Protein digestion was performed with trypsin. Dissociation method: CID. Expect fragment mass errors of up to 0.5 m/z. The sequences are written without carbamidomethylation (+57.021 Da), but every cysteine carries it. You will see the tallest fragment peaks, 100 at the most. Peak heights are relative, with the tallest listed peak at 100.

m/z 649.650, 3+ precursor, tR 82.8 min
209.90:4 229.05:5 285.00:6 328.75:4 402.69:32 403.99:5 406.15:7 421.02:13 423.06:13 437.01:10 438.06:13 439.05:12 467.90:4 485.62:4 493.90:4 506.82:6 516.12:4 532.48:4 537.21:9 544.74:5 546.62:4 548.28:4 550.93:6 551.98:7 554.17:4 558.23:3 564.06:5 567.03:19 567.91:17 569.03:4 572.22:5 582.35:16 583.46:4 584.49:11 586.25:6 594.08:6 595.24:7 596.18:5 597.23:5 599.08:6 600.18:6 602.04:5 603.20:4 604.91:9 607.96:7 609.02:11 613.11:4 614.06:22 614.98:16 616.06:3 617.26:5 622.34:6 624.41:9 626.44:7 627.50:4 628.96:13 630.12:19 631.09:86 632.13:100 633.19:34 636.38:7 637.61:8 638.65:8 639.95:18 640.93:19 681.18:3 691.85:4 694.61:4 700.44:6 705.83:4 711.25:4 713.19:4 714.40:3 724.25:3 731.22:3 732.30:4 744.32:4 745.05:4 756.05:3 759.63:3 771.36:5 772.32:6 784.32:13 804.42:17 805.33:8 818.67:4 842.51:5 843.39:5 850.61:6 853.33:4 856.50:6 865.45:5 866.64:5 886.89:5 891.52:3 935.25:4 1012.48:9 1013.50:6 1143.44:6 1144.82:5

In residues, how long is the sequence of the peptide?
Peptide length = 17 residues.

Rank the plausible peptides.
LELDLAEVEMPGLMACR
Confidence: high

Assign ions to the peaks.
y(5)-H2O: 632.13
y(5)-H2O 13C: 633.19
y(7)^2: 402.69
y(7): 804.42
y(10)^2: 582.35
b(7): 784.32
b(5): 584.49
b(9): 1012.48
y(4): 537.21
y(7) 13C: 805.33
y(3): 406.15
b(9) 13C: 1013.50
b(10): 1143.44

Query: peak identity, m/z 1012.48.
m/z 1012.48 is labelled b(9), which refers to the first 9 residues (LELDLAEVE), charge 1+.